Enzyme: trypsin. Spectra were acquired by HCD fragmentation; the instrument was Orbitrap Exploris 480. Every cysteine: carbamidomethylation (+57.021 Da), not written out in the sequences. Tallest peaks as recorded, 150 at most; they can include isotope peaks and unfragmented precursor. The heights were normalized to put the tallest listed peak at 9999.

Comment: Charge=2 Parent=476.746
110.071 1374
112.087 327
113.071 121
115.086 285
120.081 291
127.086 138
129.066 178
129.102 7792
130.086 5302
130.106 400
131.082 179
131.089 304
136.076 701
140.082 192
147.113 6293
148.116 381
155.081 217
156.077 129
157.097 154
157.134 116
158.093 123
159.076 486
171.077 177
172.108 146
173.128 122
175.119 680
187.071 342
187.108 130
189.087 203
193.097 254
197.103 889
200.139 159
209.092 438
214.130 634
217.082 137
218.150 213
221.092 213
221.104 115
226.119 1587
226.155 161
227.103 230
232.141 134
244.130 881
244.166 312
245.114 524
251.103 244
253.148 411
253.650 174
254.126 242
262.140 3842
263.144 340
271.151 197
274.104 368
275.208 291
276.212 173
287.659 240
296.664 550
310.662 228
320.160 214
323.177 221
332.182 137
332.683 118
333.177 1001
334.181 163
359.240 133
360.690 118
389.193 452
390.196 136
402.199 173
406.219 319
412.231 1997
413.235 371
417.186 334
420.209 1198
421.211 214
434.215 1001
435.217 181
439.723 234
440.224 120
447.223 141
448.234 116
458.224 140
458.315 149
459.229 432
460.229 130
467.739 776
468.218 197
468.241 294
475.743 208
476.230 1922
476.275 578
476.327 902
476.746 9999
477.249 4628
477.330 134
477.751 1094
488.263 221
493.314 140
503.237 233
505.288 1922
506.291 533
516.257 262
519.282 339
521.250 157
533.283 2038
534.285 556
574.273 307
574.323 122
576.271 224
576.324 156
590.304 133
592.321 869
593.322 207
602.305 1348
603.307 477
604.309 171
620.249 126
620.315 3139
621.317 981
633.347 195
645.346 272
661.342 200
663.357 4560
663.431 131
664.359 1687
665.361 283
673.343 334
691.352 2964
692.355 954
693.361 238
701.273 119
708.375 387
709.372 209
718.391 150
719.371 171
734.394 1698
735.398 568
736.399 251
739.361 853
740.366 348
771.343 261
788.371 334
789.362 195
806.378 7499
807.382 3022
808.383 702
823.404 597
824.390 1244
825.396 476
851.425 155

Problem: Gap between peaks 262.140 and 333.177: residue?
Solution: Peak-to-peak difference 71.037; matches alanine (A), residue mass 71.037.

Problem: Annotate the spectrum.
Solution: 147.113: y1 +K | 262.140: y2 +D | 333.177: y3 +A | 420.209: y4 +S | 519.282: y5 +V | 739.361: y7 +GY | 448.234: y8(2+) +R | 214.130: b2 +GR | 271.151: b3 +G | 434.215: b4 +Y | 533.283: b5 +V | 620.315: b6 +S | 310.662: b6(2+) | 691.352: b7 +A | 806.378: b8 +D | 129.102: y1-18 | 130.086: y1-17 | 244.130: y2-18 | 245.114: y2-17 | 402.199: y4-18 | 439.723: y8-17(2+) | 197.103: b2-17 | 254.126: b3-17 | 417.186: b4-17 | 516.257: b5-17 | 602.305: b6-18 | 673.343: b7-18 | 788.371: b8-18 | 406.219: a4 | 505.288: a5 | 592.321: a6 | 663.357: a7 | 467.739: p-18(2+) | 476.746: p(2+) | 131.082: internal SA-28 | 159.076: internal SA | 187.071: internal AD | 187.108: internal VS | 193.097: internal GY-28 | 221.092: internal GY | 274.104: internal SAD | 320.160: internal GYV | 421.211: internal YVSA | 112.087: imm. R-17 | 136.076: imm. Y | 130.106: y1-18 M+1 | 131.089: y1-17 M+1 | 148.116: y1 M+1 | 263.144: y2 M+1 | 334.181: y3 M+1 | 435.217: b4 M+1 | 440.224: y8-17(2+) M+1 | 468.241: p-18(2+) M+1 | 477.249: p(2+) M+1 | 477.751: p(2+) M+2 | 506.291: a5 M+1 | 534.285: b5 M+1 | 593.322: a6 M+1 | 603.307: b6-18 M+1 | 604.309: b6-18 M+2 | 621.317: b6 M+1 | 664.359: a7 M+1 | 665.361: a7 M+2 | 692.355: b7 M+1 | 693.361: b7 M+2 | 740.366: y7 M+1 | 807.382: b8 M+1 | 808.383: b8 M+2

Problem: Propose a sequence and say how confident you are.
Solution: {"GRGYVSADK": "99%"}

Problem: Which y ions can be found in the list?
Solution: y1, y2, y3, y4, y5, y7 and y8.

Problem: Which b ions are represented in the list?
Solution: b2, b3, b4, b5, b6, b7 and b8.

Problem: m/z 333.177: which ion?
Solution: The ion observed at m/z 333.177 is y3. It represents the last 3 residues (ADK), charge 1+.

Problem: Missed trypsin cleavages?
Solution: 1; cleavage was missed after R2.